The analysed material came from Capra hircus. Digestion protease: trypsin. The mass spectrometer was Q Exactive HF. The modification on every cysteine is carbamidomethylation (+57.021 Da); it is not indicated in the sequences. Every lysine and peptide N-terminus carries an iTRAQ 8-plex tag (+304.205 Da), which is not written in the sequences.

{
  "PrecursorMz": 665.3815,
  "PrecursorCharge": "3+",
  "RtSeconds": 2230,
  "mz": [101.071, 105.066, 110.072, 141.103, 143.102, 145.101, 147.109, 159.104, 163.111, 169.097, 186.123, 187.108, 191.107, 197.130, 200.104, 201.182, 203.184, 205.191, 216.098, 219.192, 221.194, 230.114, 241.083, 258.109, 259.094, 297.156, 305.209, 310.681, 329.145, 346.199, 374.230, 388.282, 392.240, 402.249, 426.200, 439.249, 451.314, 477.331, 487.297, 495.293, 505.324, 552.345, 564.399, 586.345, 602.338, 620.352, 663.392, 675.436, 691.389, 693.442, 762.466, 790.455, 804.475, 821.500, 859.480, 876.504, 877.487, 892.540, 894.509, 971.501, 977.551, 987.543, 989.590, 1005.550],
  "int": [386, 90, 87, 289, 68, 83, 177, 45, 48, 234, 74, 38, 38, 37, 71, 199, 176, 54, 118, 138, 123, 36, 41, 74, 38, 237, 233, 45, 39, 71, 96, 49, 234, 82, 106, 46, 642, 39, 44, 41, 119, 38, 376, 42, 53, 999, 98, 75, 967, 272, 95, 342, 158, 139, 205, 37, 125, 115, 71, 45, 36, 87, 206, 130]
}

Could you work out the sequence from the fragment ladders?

Charge 3+ and m/z 665.3815 put the neutral mass of the precursor at 1993.123 Da.

y-ion ladder, read starting at the C-terminus, from H2O plus a proton (19.018):
y1 451.314: +432.296 = K(+304.21)
y2 564.399: +113.085 = L/I
y3 693.442: +129.043 = E
y4 821.500: +128.058 = Q
y5 892.540: +71.040 = A
y6 989.590: +97.050 = P
Beyond the last y ion, up to the whole peptide (MH+): 1004.54 = a gap of unknown composition

b series from the N-terminal end, starting value H+ (1.007):
b1 392.240: +391.233 = S with the terminal +304.21
b2 505.324: +113.084 = L/I
b3 620.352: +115.028 = D
b4 691.389: +71.037 = A
b5 790.455: +99.066 = V
b6 877.487: +87.032 = S
b7 1005.550: +128.063 = Q

The spectrum is assigned to SLDAVSQPAQELK, calculated mass 1993.131 Da. Caveat: nothing in these steps tells L from I.

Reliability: 0.99
Identified fragments: b3 (620.352) | b4 (691.389) | y1 (451.314) | Imm-Q (101.071) | y2 (564.399) | b5 (790.455) | y3 (693.442) | int QPA (297.156) | int PA (169.097) | b1 (392.240) | intact tag (305.209) | y6 (989.590) | b6-H2O (859.480) | y4-NH3 (804.475) | y4 (821.500) | b7 (1005.550) | b6 (877.487) | b2 (505.324) | int SQ (216.098) | y5 (892.540) | a4 (663.392) | a5 (762.466) | b7-H2O (987.543) | y4-H2O++ (402.249) | y3-H2O (675.436) | int QE (258.109) | b3-H2O (602.338) | y6++ (495.293) | int AQE (329.145) | a2 (477.331) | int VS (187.108) | a7 (977.551) | int QE-CO (230.114)